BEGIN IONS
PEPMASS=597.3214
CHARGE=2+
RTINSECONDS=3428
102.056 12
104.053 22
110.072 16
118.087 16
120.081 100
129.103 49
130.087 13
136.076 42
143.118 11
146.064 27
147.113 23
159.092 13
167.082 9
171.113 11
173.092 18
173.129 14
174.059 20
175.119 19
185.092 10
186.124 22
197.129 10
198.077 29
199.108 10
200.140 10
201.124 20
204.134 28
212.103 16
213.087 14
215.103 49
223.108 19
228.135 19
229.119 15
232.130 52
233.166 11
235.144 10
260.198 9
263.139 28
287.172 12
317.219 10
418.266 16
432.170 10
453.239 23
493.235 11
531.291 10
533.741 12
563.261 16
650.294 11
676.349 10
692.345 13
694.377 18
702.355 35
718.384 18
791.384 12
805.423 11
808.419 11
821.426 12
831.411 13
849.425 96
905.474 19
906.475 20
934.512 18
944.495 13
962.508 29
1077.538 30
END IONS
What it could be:
  KASPFGGGFINV (99%)
Modified residues: none
Monoisotopic mass: 1192.6241 Da
Mass error: +3.5 ppm
Matched intensity: 36%
Backbone bonds with an ion: 7 of 11
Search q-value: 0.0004
From protein: RNA-binding protein 25-like isoform X1 (LOC116309075, A0A6P8J6Q8)
Precursor neutral mass: 1192.628 Da
What each peak is: 118.087 -> y1, 120.081 -> immonium F, 200.140 -> b2, 215.103 -> y2-NH3, 232.130 -> y2, 287.172 -> b3, 531.291 -> b5, 563.261 -> internal-PFGGGF, 702.355 -> b8, 821.426 -> a9, 831.411 -> b9-H2O, 849.425 -> b9, 934.512 -> a10, 944.495 -> b10-H2O, 962.508 -> b10

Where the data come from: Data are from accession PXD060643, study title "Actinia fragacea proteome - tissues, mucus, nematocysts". The biological source of the sample is Actinia fragacea. Conditions of this sample: extract: SDT buffer protein extract, trypsin digest. Cleaved with trypsin. Setup: Q Exactive HF, HCD.